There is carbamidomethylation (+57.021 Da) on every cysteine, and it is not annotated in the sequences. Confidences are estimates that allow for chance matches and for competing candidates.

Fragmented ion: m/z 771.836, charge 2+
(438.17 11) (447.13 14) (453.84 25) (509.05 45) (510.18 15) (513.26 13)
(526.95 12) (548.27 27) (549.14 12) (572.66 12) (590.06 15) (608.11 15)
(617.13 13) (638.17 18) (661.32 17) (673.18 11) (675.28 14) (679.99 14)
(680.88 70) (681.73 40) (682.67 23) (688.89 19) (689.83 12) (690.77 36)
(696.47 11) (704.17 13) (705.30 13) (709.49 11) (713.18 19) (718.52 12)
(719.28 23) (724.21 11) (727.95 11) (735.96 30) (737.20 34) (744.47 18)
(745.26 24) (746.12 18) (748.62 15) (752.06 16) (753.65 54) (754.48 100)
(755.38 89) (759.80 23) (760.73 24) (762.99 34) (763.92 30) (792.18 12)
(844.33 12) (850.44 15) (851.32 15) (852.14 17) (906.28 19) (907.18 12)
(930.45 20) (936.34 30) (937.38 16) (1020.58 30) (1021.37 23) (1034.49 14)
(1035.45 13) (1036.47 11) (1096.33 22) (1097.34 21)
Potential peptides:
- YPDACGSMLTQSGR (98%)
Theoretical neutral mass: 1541.6603 Da
Matched intensity: 15%
Cleavages seen: 5 of 13
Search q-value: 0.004
Fragment annotation:
mz,ion
447.13,b(4) or y(4)
548.27,y(5)
549.14,y(5) isotope
661.32,y(6)
690.77,y(13)++
762.99,precursor-H2O++
792.18,y(7)
936.34,y(9)
937.38,y(9) isotope
1096.33,y(10) or b(10)

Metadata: enzyme=trypsin. MS/MS fragmentation: CID. Low-resolution MS/MS; allow 0.5 m/z on fragment masses.